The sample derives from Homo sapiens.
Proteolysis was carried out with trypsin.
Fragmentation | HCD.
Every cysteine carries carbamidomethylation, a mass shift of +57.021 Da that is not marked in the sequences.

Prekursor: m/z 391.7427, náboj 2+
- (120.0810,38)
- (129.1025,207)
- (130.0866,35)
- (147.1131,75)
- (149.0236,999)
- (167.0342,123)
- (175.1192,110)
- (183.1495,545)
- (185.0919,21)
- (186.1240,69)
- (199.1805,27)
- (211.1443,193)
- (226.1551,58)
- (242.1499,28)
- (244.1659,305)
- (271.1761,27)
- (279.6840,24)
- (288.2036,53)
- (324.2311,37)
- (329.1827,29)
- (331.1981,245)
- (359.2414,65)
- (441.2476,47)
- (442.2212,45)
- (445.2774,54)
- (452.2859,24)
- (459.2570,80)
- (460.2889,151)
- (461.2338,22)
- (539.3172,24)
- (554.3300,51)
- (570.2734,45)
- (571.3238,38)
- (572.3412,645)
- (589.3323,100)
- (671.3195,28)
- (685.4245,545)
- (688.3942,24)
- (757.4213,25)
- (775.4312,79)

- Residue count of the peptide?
  Residues: 7.

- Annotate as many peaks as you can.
  147.1131,y1+ +K
244.1659,y2+ +P
331.1981,y3+ +S
459.2570,y4+ +Q
572.3412,y5+ +L
685.4245,y6+ +L
211.1443,b2+ +PL
324.2311,b3+ +L
452.2859,b4+ +Q
539.3172,b5+ +S
129.1025,y1-H2O+
130.0866,y1-NH3+
226.1551,y2-H2O+
441.2476,y4-H2O+
554.3300,y5-H2O+
183.1495,a2+
185.0919,internal SP
242.1499,internal LQ
329.1827,internal LQS

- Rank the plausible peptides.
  {"PLLQSPK": 0.99}

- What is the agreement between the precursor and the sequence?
  We calculate m/z 391.7422, so the error is +1.4 ppm.

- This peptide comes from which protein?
  F-actin-uncapping protein LRRC16A (CARMIL1, Q5VZK9), residues 1257 to 1263.

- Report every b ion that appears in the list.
  b2, b3, b4 and b5.